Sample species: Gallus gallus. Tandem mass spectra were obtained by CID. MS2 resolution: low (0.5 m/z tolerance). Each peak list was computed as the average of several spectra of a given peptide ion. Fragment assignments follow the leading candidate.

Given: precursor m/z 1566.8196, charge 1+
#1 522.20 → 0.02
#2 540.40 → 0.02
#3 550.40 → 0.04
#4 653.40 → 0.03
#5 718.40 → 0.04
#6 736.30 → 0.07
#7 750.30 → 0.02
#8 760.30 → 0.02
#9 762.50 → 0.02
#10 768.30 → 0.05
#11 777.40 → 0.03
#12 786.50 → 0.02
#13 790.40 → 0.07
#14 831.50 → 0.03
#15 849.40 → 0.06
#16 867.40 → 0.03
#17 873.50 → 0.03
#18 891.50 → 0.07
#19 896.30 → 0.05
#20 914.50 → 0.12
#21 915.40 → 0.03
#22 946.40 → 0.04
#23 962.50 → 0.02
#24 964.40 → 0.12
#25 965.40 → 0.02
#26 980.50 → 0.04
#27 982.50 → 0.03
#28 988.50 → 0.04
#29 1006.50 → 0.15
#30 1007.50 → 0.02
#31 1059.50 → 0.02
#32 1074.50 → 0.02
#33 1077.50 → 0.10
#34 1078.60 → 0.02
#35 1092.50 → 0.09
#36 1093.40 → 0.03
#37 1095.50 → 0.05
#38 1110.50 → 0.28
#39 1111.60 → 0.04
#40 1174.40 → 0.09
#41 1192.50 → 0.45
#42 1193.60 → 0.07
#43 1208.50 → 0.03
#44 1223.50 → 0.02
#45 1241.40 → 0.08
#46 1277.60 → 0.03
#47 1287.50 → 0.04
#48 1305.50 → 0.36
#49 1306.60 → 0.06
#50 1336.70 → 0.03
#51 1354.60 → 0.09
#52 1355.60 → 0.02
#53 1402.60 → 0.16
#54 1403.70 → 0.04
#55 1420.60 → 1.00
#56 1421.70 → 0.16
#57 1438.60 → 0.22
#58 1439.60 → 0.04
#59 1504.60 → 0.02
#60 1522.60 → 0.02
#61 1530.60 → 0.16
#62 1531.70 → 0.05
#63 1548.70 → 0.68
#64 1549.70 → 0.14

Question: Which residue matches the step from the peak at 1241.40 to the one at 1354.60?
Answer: Gap 113.20: leucine or isoleucine (L/I), residue mass 113.08.

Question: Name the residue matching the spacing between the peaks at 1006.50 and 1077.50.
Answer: Here the gap is 71.00, a match for alanine (A) with its residue mass of 71.04.

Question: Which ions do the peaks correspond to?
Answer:
- b_13+, 1420.60
- precursor-H2O+, 1548.70
- b_11+, 1192.50
- b_12+, 1305.50
- y_10+, 1110.50
- b_13+ isotope, 1421.70
- b_13-H2O+, 1402.60
- b_9+, 1006.50
- y_8+, 914.50
- b_10+, 1077.50
- y_10-H2O+, 1092.50
- b_11-H2O+, 1174.40
- y_12+, 1354.60
- y_11+, 1241.40
- b_11+ isotope, 1193.60
- b_12+ isotope, 1306.60
- b_9-H2O+, 988.50
- y_10+ isotope, 1111.60
- b_13-H2O+ isotope, 1403.70
- y_10-H2O+ isotope, 1093.40
- y_8+ isotope, 915.40
- b_9+ isotope, 1007.50
- b_10-H2O+, 1059.50
- y_12+ isotope, 1355.60
- b_10+ isotope, 1078.60

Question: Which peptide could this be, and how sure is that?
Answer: IVLMPVHTDADIDK
Probability: 99%
Also possible: nothing close